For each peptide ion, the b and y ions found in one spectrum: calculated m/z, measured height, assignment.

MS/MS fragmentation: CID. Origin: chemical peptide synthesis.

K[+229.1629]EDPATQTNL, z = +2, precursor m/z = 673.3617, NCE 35
246.145   4 (y2); 347.193   15 (y3); 436.240   3 (b6²⁺);
475.251   10 (y4); 487.308   12 (b2); 500.269   13 (b7²⁺);
550.793   29 (b8²⁺); 576.299   17 (y5); 602.335   40 (b3);
607.814   100 (b9²⁺); 647.336   15 (y6); 744.389   21 (y7);
770.425   36 (b5); 859.416   7 (y8); 871.472   24 (b6);
999.531   37 (b7); 1100.578   15 (b8)

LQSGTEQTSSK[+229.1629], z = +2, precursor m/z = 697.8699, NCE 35
242.150   17 (b2); 329.182   9 (b3); 376.276   30 (y1);
454.748   4 (y6²⁺); 463.308   48 (y2); 487.251   9 (b5);
550.340   61 (y3); 577.299   100 (y9²⁺); 616.294   17 (b6);
641.328   17 (y10²⁺); 651.387   70 (y4); 744.352   17 (b7);
779.446   39 (y5); 845.400   13 (b8); 908.489   26 (y6);
932.432   9 (b9); 1009.536   9 (y7); 1019.464   9 (b10);
1066.558   22 (y8); 1153.590   57 (y9)

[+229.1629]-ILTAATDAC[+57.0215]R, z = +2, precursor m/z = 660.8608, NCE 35
335.150   1 (y2); 343.254   34 (b1); 406.187   100 (y3);
433.195   11 (y8²⁺); 456.338   25 (b2); 521.214   4 (y4);
557.386   16 (b3); 622.261   6 (y5); 628.423   20 (b4);
693.298   12 (y6); 699.460   17 (b5); 764.336   16 (y7);
800.508   8 (b6); 865.383   33 (y8); 915.535   100 (b7);
978.467   56 (y9); 986.572   13 (b8); 1146.603   8 (b9)

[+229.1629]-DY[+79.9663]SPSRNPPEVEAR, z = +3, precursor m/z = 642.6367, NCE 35
246.156   24 (y2); 345.197   4 (b1); 350.685   1 (y6²⁺);
399.211   3 (y7²⁺); 474.267   8 (y4); 508.226   9 (b6²⁺);
534.283   6 (y9²⁺); 565.247   26 (b7²⁺); 577.799   3 (y10²⁺);
588.227   2 (b2); 603.310   1 (y5); 613.774   4 (b8²⁺);
626.326   4 (y11²⁺); 675.259   5 (b3); 700.362   8 (y6);
726.822   24 (b10²⁺); 776.356   11 (b11²⁺); 791.357   13 (y13²⁺);
797.415   32 (y7); 840.877   100 (b12²⁺); 859.344   3 (b5);
876.396   11 (b13²⁺); 911.458   12 (y8); 1015.445   1 (b6);
1129.488   5 (b7)

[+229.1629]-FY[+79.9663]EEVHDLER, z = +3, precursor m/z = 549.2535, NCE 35
175.119   12 (y1); 209.126   2 (y3²⁺); 304.162   4 (y2);
335.169   100 (y5²⁺); 377.239   11 (b1); 384.704   48 (y6²⁺);
417.246   39 (y3); 449.225   5 (y7²⁺); 513.746   8 (y8²⁺);
532.273   98 (y4); 557.744   12 (b6²⁺); 615.258   31 (b7²⁺);
620.268   12 (b2); 635.261   3 (y9²⁺); 669.331   59 (y5);
671.800   12 (b8²⁺); 736.321   43 (b9²⁺); 749.311   24 (b3);
768.400   7 (y6); 878.353   70 (b4); 897.442   4 (y7);
977.422   48 (b5)

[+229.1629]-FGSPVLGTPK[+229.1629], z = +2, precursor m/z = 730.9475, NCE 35
376.276   14 (y1); 377.239   16 (b1); 434.260   16 (b2);
473.328   100 (y2); 521.292   56 (b3); 574.376   8 (y3);
618.345   2 (b4); 631.398   41 (y4); 744.482   24 (y5);
830.497   33 (b6); 843.550   5 (y6); 887.519   18 (b7);
940.603   58 (y7); 988.567   40 (b8); 1027.635   8 (y8);
1084.656   18 (y9); 1085.619   8 (b9)

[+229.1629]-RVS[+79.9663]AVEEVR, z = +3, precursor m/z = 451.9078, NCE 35
175.119   7 (y1); 193.639   3 (b1²⁺); 274.187   79 (y2);
316.174   1 (y5²⁺); 326.673   6 (b3²⁺); 362.191   2 (b4²⁺);
403.230   6 (y3); 411.725   16 (b5²⁺); 435.192   7 (y7²⁺);
476.247   15 (b6²⁺); 485.340   1 (b2); 532.273   19 (y4);
540.768   100 (b7²⁺); 590.302   6 (b8²⁺); 631.341   6 (y5);
702.378   9 (y6)